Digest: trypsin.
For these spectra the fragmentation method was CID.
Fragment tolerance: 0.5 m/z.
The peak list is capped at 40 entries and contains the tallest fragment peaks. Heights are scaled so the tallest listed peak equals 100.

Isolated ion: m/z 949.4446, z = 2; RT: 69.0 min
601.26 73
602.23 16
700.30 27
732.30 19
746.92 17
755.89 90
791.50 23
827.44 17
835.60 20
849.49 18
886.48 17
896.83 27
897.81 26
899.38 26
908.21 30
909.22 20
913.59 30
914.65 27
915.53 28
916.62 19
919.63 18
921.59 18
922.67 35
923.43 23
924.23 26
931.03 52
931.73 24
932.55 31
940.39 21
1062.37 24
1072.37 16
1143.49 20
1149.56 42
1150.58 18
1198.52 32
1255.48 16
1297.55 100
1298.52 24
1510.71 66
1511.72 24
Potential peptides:
#1 DNSAPTYSVQSVEEIMK [0.90]
Precursor mass error: -1.5 ppm; Share of listed intensity explained: 26%; Bond coverage: 4 of 16; Neutral mass: 1896.875 Da; Residues whose order the peaks leave open: D1-S3, P5-Y7, V9-K17
Peaks accounted for:
601.26 73 ?
602.23 16 ?
700.30 27 ?
732.30 19 b7-NH3
746.92 17 ?
755.89 90 y13++
791.50 23 y14++
827.44 17 ?
835.60 20 ?
849.49 18 ?
886.48 17 ?
896.83 27 ?
897.81 26 ?
899.38 26 ?
908.21 30 ?
909.22 20 ?
913.59 30 ?
914.65 27 ?
915.53 28 ?
916.62 19 ?
919.63 18 ?
921.59 18 ?
922.67 35 ?
923.43 23 ?
924.23 26 ?
931.03 52 ?
931.73 24 ?
932.55 31 ?
940.39 21 parent-H2O++
1062.37 24 y9
1072.37 16 ?
1143.49 20 ?
1149.56 42 y10
1150.58 18 ?
1198.52 32 ?
1255.48 16 ?
1297.55 100 ?
1298.52 24 ?
1510.71 66 y13
1511.72 24 y13 isotope